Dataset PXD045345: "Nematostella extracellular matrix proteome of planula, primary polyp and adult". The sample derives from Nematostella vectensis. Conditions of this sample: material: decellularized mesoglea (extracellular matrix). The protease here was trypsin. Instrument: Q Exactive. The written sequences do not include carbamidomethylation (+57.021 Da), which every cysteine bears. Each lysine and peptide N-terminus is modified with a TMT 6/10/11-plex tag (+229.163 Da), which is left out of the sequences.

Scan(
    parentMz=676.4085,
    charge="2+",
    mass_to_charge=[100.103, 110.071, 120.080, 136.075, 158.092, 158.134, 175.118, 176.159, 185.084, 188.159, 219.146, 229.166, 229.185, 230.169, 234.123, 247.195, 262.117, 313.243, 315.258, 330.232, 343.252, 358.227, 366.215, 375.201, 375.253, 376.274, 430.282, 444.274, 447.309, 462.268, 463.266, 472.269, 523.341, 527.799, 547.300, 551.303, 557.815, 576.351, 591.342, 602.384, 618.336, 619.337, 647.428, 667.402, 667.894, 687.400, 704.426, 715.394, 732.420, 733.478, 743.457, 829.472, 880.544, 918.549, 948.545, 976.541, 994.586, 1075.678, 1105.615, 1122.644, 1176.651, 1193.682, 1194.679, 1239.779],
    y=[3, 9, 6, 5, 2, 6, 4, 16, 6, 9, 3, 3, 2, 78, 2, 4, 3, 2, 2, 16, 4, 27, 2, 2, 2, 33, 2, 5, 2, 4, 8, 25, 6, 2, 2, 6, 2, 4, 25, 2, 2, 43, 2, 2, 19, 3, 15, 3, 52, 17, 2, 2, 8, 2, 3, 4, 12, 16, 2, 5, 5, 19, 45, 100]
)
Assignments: y1 +K 376.274 | y2 +F 523.341 | y4 +LP 733.478 | y5 +F 880.544 | y6 +N 994.586 | b1 +Q 358.227 | b2 +N 472.269 | b3 +F 619.337 | b4 +L 732.420 | b5 +P 829.472 | b6 +F 976.541 | y3-H2O 602.384 | b4-NH3 715.394 | a1 330.232 | a2 444.274 | a3 591.342 | a4 704.426 | a6 948.545 | prec-H2O++ 667.402 | prec-NH3++ 667.894 | int NF-CO 234.123 | int NF 262.117 | int NFL 375.201 | imm F 120.080 | tag ion 230.169
Call: QNFLPFK
Posterior probability: 99%
Could also be: none close
Mods: only the fixed ones
Calculated mass: 1350.8066 Da
Precursor mass error: -3.0 ppm
Matched intensity: 56%
Bonds covered: 6 of 6
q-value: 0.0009
Taxon: Nematostella vectensis
Residues whose order the peaks leave open: none